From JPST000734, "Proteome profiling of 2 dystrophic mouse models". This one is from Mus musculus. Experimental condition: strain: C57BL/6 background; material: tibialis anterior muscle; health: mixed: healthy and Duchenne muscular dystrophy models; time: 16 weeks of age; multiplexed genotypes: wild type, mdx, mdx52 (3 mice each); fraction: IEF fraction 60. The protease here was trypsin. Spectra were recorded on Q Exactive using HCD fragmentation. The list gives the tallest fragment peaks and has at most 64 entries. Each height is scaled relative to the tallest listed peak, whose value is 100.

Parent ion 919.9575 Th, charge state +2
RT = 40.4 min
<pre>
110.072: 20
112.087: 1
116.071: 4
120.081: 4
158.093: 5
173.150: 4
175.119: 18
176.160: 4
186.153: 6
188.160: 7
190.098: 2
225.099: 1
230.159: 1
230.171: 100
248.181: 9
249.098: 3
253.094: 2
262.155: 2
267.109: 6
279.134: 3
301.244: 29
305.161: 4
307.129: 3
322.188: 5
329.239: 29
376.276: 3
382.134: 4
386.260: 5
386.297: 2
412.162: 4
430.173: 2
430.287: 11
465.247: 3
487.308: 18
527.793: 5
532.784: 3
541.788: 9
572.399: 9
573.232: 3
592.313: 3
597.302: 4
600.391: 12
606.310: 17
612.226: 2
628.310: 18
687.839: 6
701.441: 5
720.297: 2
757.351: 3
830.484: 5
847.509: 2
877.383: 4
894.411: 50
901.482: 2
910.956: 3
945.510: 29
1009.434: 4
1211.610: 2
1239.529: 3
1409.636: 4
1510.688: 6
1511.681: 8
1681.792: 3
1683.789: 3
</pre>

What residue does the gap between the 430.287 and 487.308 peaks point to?
The spacing of 57.021 matches glycine (G), whose residue mass is 57.021.

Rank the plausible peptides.
[TMT6plex]-VTGLTEDHEYE[Methyl]FR
Confidence: high
Alternatives: nothing close

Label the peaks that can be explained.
{"Imm-H": 110.072, "Imm-R-NH3": 112.087, "Imm-F": 120.081, "y1-NH3": 158.093, "y1": 175.119, "int. DH-CO": 225.099, "intact tag": 230.171, "int. HE-H2O": 249.098, "int. DH": 253.094, "int. HE": 267.109, "int. YE[Methyl]-CO": 279.134, "a1": 301.244, "y2-NH3": 305.161, "int. YE[Methyl]": 307.129, "y2": 322.188, "b1": 329.239, "int. EDH": 382.134, "int. HEY-H2O": 412.162, "int. HEY": 430.173, "b2": 430.287, "y3": 465.247, "b3": 487.308, "b8-H2O++": 532.784, "b8++": 541.788, "a4": 572.399, "int. HEYE[Methyl]": 573.232, "b9-H2O++": 597.302, "b4": 600.391, "b9++": 606.310, "y4": 628.310, "b10++": 687.839, "b5": 701.441, "y5": 757.351, "b6": 830.484, "y6-NH3": 877.383, "y6": 894.411, "precursor-H2O++": 910.956, "b7": 945.510, "y7": 1009.434, "b9": 1211.610, "y9": 1239.529, "y11": 1409.636, "y12": 1510.688, "y12 iso1": 1511.681}